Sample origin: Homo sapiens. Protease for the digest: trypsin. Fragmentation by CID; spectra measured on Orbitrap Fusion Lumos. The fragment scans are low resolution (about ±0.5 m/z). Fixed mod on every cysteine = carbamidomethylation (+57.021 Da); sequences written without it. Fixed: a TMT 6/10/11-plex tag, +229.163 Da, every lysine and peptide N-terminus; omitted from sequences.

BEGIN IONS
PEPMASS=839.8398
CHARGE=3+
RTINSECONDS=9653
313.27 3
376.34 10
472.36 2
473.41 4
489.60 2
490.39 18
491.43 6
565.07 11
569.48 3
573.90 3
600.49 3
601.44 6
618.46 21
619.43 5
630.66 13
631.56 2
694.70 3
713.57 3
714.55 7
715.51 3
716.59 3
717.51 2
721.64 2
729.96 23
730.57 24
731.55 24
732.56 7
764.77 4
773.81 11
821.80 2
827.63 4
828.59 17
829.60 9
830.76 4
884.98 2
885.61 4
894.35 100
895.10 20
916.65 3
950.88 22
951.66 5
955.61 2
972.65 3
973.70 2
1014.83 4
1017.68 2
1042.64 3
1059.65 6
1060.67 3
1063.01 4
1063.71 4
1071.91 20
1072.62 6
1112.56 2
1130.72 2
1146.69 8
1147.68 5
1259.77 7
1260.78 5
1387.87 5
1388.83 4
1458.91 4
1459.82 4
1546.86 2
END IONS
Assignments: {"y1": 376.34, "y2-18": 472.36, "y2-17": 473.41, "y2": 490.39, "y2 13C": 491.43, "b3": 569.48, "y3-18": 600.49, "y3-17": 601.44, "y3": 618.46, "y3 13C": 619.43, "b9^2": 630.66, "b10^2": 694.70, "y4-18": 713.57, "y4-17": 714.55, "y4-17 13C": 715.51, "b4": 716.59, "b4 13C": 717.51, "b11^2": 729.96, "y4": 731.55, "y4 13C": 732.56, "b12^2": 773.81, "y5-17": 827.63, "b13-18^2": 828.59, "b14^2": 894.35, "b6": 916.65, "b15^2": 950.88, "y6-17": 955.61, "y6": 972.65, "y6 13C": 973.70, "b16^2": 1014.83, "b7": 1017.68, "y7-17": 1042.64, "y7": 1059.65, "y7 13C": 1060.67, "b17^2": 1071.91, "y8": 1130.72, "b8": 1146.69, "b8 13C": 1147.68, "b9": 1259.77, "b9 13C": 1260.78, "b10": 1387.87, "b10 13C": 1388.83, "b11": 1458.91, "b11 13C": 1459.82}
Ranked matches:
1. LLLFLSTELQASQILQNK (99%)
Calculated mass: 2516.4984 Da | Precursor error: -0.3 ppm | Species: Homo sapiens